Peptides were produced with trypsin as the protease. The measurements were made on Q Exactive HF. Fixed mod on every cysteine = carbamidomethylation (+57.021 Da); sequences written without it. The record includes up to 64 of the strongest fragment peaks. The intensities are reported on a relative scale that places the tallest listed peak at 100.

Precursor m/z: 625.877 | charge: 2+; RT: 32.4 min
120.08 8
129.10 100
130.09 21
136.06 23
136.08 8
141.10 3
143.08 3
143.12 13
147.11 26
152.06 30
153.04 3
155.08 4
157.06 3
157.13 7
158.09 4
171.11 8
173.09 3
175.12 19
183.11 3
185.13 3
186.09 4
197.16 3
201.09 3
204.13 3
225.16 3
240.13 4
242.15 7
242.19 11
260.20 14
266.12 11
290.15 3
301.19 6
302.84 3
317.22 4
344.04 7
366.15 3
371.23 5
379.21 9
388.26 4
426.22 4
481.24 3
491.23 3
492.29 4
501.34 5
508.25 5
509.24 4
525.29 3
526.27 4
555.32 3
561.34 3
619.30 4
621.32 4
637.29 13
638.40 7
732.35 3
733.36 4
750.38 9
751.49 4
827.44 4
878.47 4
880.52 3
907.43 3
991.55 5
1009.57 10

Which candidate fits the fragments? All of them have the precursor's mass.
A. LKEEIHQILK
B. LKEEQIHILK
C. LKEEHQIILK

LKEEIHQILK, choice A. The counts of b and y ions that match are 11 for A, 9 for B and 9 for C.

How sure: very high
Matched peaks: 129.10: y1-H2O; 130.09: y1-NH3; 147.11: y1; 225.16: b2-NH3; 242.19: b2; 260.20: y2; 371.23: b3; 379.21: internal-IHQ; 492.29: internal-IHQI; 501.34: y4; 508.25: internal-EIHQ; 509.24: internal-EEIH; 638.40: y5; 751.49: y6; 878.47: b7; 880.52: y7; 991.55: b8; 1009.57: y8